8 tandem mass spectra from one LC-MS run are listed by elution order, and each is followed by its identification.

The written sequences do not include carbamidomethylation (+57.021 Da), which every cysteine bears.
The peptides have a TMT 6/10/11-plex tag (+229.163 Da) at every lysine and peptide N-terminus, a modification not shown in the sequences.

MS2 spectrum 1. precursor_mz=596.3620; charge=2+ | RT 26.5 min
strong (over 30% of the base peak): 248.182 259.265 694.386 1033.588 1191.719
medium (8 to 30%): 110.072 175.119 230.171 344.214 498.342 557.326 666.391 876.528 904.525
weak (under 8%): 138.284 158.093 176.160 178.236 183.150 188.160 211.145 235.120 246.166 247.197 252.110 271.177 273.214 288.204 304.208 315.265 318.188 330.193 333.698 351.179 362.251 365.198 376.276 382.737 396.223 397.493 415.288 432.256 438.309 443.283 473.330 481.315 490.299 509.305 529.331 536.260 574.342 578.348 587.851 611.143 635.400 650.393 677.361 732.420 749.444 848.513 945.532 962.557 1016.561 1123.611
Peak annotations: 110.072 is imm. H | 158.093 is y1-NH3 | 175.119 is y1 | 230.171 is intact tag | 271.177 is y2-NH3 | 288.204 is y2 | 344.214 is b1 | 351.179 is VNH internal | 396.223 is b5^2+ | 415.288 is a2 | 443.283 is b2 | 481.315 is y4-NH3 | 498.342 is y4 | 509.305 is b7^2+ | 529.331 is a3 | 557.326 is b3 | 587.851 is p-NH3^2+ | 635.400 is y5 | 666.391 is a4 | 677.361 is b4-NH3 | 694.386 is b4 | 732.420 is y6-NH3 | 749.444 is y6 | 848.513 is y7 | 876.528 is a6 | 904.525 is b6 | 1191.719 is p
First choice: NVNHPLIR
How sure: secure, 99%
Not ruled out: -

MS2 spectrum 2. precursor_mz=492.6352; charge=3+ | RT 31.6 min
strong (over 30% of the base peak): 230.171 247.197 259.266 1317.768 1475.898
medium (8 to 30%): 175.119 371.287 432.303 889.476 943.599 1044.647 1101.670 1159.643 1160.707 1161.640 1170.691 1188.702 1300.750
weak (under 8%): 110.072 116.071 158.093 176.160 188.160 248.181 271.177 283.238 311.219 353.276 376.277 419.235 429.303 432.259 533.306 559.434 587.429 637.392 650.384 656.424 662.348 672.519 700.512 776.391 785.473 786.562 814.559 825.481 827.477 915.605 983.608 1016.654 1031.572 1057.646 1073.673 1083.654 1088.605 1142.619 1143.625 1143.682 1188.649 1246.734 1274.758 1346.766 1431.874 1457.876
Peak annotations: 158.093 is y1-NH3 | 175.119 is y1 | 230.171 is intact tag | 271.177 is y2-NH3 | 432.259 is y4 | 533.306 is y5 | 559.434 is a1 | 587.429 is b1 | 662.348 is y6 | 672.519 is a2 | 700.512 is b2 | 776.391 is y7 | 786.562 is a3 | 814.559 is b3 | 889.476 is y8 | 915.605 is a4 | 943.599 is b4 | 1016.654 is a5 | 1044.647 is b5 | 1073.673 is a6 | 1083.654 is b6-H2O | 1101.670 is b6 | 1160.707 is a7 | 1170.691 is b7-H2O | 1188.702 is b7 | 1475.898 is p
First choice: KLNETGSLR
How sure: secure, 99%
Not ruled out: -

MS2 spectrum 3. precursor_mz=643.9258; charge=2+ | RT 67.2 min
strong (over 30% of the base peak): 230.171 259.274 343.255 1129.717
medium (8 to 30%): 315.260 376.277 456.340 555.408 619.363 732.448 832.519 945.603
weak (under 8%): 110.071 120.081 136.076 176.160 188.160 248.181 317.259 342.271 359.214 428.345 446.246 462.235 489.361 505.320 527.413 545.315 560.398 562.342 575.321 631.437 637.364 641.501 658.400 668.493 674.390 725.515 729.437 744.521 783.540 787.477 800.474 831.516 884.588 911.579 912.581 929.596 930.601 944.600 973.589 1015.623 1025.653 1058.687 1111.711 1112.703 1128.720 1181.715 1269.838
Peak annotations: 230.171 is intact tag | 315.260 is a1 | 343.255 is b1 | 376.277 is y1 | 428.345 is a2 | 456.340 is b2 | 505.320 is y2 | 527.413 is a3 | 545.315 is y3-NH3 | 555.408 is b3 | 562.342 is y3 | 619.363 is y4 | 668.493 is b4 | 725.515 is b5 | 732.448 is y5 | 831.516 is y6 | 911.579 is b7 | 944.600 is y7
First choice: LIVLGGEK
How sure: secure, 99%
Not ruled out: -

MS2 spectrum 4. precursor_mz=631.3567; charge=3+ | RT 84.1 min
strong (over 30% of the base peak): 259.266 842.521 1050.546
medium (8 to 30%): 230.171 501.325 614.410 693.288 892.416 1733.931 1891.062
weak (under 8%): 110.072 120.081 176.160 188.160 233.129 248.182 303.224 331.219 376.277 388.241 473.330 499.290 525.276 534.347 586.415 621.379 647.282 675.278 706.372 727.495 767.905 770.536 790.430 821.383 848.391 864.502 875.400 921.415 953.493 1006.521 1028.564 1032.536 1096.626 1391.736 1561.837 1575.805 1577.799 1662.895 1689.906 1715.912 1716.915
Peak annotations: 230.171 is intact tag | 303.224 is a1 | 331.219 is b1 | 376.277 is y1 | 473.330 is a3 | 501.325 is b3 | 586.415 is a4 | 614.410 is b4 | 842.521 is b6 | 1032.536 is y8-H2O | 1050.546 is y8 | 1096.626 is b9-CH4SO | 1391.736 is y11 | 1561.837 is y13
First choice: TAVLDLNGM[Oxidation]VAEGK
How sure: probable, 90%
Not ruled out: -

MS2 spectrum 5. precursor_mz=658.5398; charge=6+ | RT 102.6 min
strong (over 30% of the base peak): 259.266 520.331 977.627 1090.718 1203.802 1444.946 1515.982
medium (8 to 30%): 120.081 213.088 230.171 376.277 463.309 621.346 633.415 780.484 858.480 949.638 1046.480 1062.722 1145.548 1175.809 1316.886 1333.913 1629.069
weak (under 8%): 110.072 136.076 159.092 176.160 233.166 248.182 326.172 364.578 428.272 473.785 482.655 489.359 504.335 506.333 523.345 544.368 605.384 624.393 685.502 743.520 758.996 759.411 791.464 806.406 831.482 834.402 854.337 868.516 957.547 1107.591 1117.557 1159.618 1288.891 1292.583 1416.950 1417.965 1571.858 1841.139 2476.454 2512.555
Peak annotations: 110.072 is imm. H | 120.081 is imm. F | 213.088 is PD internal | 230.171 is intact tag | 326.172 is LPD internal | 376.277 is y1 | 463.309 is y2 | 520.331 is y3 | 633.415 is y4 | 743.520 is b3 | 780.484 is y5 | 949.638 is a5 | 977.627 is b5 | 1062.722 is a6 | 1090.718 is b6 | 1175.809 is a7 | 1203.802 is b7 | 1288.891 is a8 | 1316.886 is b8 | 1416.950 is a9 | 1417.965 is a9 13C | 1444.946 is b9 | 1515.982 is b10 | 1629.069 is b11 | 1841.139 is b13
First choice: VKGPHILLQALPDIIEEHPDVM[Oxidation]M[Oxidation]VFIGSK
How sure: secure, 99%
Not ruled out: -

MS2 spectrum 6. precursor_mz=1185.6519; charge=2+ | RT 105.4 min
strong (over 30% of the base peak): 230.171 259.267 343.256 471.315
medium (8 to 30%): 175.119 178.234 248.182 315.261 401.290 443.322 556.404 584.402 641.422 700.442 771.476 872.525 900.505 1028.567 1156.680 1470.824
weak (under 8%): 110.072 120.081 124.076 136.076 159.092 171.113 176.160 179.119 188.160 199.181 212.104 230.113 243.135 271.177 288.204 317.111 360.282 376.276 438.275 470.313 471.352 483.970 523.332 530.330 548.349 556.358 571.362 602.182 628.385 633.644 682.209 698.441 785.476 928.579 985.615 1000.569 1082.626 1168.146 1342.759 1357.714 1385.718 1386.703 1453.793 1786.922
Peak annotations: 159.092 is imm. W | 171.113 is IG internal | 175.119 is y1 | 212.104 is TAG-H2O internal | 230.113 is TAG internal | 230.171 is intact tag | 243.135 is LE internal | 271.177 is y2-NH3 | 288.204 is y2 | 315.261 is a1 | 317.111 is GGSD internal | 343.256 is b1 | 401.290 is y3 | 443.322 is a2 | 471.315 is b2 | 530.330 is y4 | 556.404 is a3 | 584.402 is b3 | 641.422 is b4 | 698.441 is b5 | 700.442 is y6 | 771.476 is y7 | 785.476 is b6 | 872.525 is y8 | 900.505 is b7 | 985.615 is y9 | 1000.569 is a8 | 1028.567 is b8 | 1082.626 is y10-NH3 | 1156.680 is y11 | 1342.759 is y12 | 1357.714 is a11 | 1385.718 is b11 | 1453.793 is y13-NH3 | 1470.824 is y13 | 1786.922 is y17
First choice: LQIGGSDQWGNITAGLELIR
How sure: secure, 99%
Not ruled out: -

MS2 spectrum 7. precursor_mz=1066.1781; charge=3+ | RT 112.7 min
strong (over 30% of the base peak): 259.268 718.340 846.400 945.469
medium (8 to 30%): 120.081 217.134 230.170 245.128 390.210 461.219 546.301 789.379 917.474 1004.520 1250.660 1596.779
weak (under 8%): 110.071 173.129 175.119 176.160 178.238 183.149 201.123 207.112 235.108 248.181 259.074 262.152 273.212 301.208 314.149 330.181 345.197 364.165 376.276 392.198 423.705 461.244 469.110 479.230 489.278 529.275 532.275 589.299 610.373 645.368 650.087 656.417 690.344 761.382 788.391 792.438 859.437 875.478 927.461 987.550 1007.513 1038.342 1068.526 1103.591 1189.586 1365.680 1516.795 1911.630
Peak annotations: 120.081 is imm. F | 173.129 is SI-CO internal | 175.119 is y1 | 201.123 is SI internal | 207.112 is FS-CO internal | 230.170 is intact tag | 235.108 is FS internal | 245.128 is y2-NH3 | 262.152 is y2 | 273.212 is a1 | 301.208 is b1 | 390.210 is y4 | 392.198 is PFF internal | 479.230 is PFFS internal | 489.278 is y5 | 529.275 is y6-NH3 | 532.275 is b3 | 546.301 is y6 | 589.299 is b4 | 645.368 is y7 | 690.344 is a5 | 718.340 is b5 | 761.382 is a6 | 789.379 is b6 | 792.438 is y8 | 846.400 is b7 | 875.478 is y9-CH4SO | 917.474 is a8 | 927.461 is b8-H2O | 945.469 is b8 | 1004.520 is y10-CH4SO | 1068.526 is y10 | 1103.591 is y11-CH4SO | 1189.586 is b10 | 1250.660 is y12-CH4SO | 1365.680 is y13-CH4SO
First choice: ACAGEAGVPFFSISGSDFVEM[Oxidation]FVGVGASR
How sure: secure, 99%
Not ruled out: -

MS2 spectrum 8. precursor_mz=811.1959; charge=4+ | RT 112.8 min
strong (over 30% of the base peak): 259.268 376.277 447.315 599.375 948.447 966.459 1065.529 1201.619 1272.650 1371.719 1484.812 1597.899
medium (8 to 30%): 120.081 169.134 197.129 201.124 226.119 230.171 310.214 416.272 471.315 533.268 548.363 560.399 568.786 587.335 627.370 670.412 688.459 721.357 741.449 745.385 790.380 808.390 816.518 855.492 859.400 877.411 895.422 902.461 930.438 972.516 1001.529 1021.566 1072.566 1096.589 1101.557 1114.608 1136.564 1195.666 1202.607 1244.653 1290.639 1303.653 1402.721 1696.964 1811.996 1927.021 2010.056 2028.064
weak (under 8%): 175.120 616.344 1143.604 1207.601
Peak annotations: 120.081 is imm. F | 175.120 is y1 | 230.171 is intact tag | 471.315 is b3 | 599.375 is b4 | 616.344 is y5 | 670.412 is b5 | 741.449 is b6 | 745.385 is y6 | 855.492 is b7 | 972.516 is y8 | 1101.557 is y9 | 1114.608 is b10 | 1195.666 is b11-H2O | 1202.607 is y10 | 1303.653 is y11 | 1402.721 is y12
First choice: GIAQAANTTGVPVIFGIVTTENIEQAIER
How sure: secure, 99%
Not ruled out: -

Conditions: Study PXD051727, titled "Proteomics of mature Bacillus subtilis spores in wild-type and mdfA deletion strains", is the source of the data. organism=Bacillus subtilis PY79. Sample details: strain: PY79; material: mature spores; extract: high pH reversed-phase peptide fraction; fraction: 6. Protease: trypsin. Spectra from Orbitrap Fusion.